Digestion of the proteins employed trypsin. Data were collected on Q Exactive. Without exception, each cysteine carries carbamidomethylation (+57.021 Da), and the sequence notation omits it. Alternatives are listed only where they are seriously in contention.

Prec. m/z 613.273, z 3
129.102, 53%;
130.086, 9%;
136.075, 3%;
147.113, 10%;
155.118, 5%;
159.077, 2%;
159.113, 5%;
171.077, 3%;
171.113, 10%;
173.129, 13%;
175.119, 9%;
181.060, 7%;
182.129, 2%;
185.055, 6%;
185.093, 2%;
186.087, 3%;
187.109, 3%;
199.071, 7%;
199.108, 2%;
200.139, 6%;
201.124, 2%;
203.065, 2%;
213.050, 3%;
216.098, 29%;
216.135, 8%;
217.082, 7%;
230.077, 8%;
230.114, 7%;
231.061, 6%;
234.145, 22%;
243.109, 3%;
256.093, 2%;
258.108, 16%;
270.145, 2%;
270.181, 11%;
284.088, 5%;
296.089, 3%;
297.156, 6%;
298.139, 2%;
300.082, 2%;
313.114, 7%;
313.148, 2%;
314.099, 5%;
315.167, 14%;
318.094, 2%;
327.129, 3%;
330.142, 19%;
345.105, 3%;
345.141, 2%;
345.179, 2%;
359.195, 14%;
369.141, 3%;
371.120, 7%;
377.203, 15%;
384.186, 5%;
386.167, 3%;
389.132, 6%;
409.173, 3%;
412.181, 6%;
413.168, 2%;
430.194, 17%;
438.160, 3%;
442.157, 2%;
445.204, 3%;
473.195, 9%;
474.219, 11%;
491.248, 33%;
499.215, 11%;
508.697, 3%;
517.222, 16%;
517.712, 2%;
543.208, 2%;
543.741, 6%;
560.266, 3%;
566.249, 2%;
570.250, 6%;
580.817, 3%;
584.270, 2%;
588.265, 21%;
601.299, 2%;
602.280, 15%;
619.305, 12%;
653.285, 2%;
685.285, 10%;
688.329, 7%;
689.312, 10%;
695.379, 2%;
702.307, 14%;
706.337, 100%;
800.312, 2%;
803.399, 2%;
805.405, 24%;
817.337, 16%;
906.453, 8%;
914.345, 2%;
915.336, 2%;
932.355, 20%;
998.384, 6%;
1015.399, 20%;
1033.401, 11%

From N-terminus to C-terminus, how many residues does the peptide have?
17 residues in total.

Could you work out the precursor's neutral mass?
(m/z − 1.00728) × 3 = 1836.797 Da.

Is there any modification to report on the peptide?
Yes. Modification entry: methylation on E15.

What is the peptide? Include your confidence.
1) KADDSANDDTVSQNE(me)SK	probable, 90%

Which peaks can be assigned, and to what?
706.337 y6 | 129.102 y1-H2O | 491.248 y4 | 216.098 int. SQ | 805.405 y7 | 234.145 y2 | 588.265 b6 | 932.355 b9 | 1015.399 b10-H2O | 330.142 int. SQN | 430.194 b4 | 517.222 b5 | 258.108 int. NE(me) | 817.337 b8 | 602.280 y5-NH3 | 377.203 y3 | 702.307 b7 | 315.167 b3 | 359.195 y3-H2O | 173.129 int. TV-CO | 619.305 y5 | 499.215 b5-H2O | 474.219 y4-NH3 | 1033.401 b10 | 685.285 b7-NH3 | 689.312 y6-NH3 | 147.113 y1 | 130.086 y1-NH3 | 216.135 y2-H2O | 230.077 int. ND | 906.453 y8 | 199.071 int. DT-H2O | 688.329 y6-H2O | 217.082 int. DT | 230.114 int. NE(me)-CO | 231.061 int. DD | 412.181 b4-H2O | 185.055 int. DS-H2O | 570.250 b6-H2O | 297.156 b3-H2O | 200.139 b2 | 389.132 int. ADDS | 159.113 int. VS-CO | 508.697 b10-NH3 2+ | 409.173 b8 2+ | 560.266 a6 | 186.087 int. AN | 345.105 int. NDD | 187.109 int. VS | 327.129 int. NE(me)S-H2O | 243.109 int. QN | 386.167 int. QNE(me) | 914.345 b9-H2O | 915.336 b9-NH3 | 800.312 b8-NH3 | 345.141 int. NE(me)S | 413.168 b4-NH3 | 318.094 int. DDS | 159.077 int. SA | 203.065 int. DS | 300.082 int. DDS-H2O | 298.139 b3-NH3 | 601.299 y5-H2O | 182.129 b2-H2O | 201.124 int. TV

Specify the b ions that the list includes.
b2, b3, b4, b5, b6, b7, b8, b9 and b10.

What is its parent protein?
Sec translocon accessory complex subunit YajC (yajC, Q73PW3), residues 121 to 137.